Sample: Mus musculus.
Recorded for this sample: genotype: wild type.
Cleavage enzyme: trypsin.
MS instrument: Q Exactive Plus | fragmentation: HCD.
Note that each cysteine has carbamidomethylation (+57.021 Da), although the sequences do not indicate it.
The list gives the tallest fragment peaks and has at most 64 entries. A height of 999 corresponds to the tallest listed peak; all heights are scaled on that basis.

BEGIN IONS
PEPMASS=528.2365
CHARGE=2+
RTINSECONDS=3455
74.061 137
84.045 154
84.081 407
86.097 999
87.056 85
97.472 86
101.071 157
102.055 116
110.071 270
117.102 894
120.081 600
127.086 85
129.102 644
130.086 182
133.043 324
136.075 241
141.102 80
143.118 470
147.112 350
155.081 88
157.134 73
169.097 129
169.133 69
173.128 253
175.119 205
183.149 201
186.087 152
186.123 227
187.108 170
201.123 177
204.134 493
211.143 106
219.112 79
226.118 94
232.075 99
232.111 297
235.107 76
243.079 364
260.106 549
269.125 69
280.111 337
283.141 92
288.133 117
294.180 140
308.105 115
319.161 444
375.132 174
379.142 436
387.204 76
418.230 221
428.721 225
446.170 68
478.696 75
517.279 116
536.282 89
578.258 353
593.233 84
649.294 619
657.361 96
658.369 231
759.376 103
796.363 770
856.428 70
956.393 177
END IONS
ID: VCFACVDGK, 99%
PTMs: only the fixed ones
Elemental formula: C44H70N12O14S2
Monoisotopic mass: 1054.4576 Da
Precursor mass error: +0.8 ppm
Intensity explained: 49%
Bond coverage: 8 of 8
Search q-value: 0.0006
Order not shown by the fragments: none
Fragment assignments: 796.363: y7+, 129.102: y1-H2O+, 649.294: y6+, 120.081: imm(F), 260.106: b2+, 204.134: y2+, 319.161: y3+, 379.142: internal CFA, 84.081: imm(K-NH3), 578.258: y5+, 147.112: y1+, 133.043: imm(C(cam)), 232.111: a2+, 186.123: y2-H2O+, 418.230: y4+, 130.086: y1-NH3+, 956.393: y8+, 375.132: internal CVD, 187.108: y2-NH3+, 478.696: y8++, 446.170: internal ACVD